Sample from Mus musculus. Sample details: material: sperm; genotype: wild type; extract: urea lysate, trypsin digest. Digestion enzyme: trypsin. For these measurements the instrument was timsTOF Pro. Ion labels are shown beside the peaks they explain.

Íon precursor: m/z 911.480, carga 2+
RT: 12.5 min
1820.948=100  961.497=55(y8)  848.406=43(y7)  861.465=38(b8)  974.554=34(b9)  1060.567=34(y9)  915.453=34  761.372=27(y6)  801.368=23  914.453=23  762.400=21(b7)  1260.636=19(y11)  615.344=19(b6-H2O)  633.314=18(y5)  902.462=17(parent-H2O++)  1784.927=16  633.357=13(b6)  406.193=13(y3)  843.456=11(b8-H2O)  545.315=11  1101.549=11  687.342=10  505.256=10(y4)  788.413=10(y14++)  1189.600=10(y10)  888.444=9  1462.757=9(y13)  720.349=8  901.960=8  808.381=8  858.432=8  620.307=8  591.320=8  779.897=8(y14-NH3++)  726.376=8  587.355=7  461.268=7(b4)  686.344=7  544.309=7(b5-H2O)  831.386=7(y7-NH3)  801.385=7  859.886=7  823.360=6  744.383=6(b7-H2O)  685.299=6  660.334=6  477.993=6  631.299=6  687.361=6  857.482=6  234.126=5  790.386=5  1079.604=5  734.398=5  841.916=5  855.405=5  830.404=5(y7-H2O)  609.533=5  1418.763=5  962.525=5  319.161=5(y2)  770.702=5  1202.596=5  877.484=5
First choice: VFLTTAEVISQQVSD[Carbamidomethyl]K (70%); or other (30%)
Observed mass: 1820.945 Da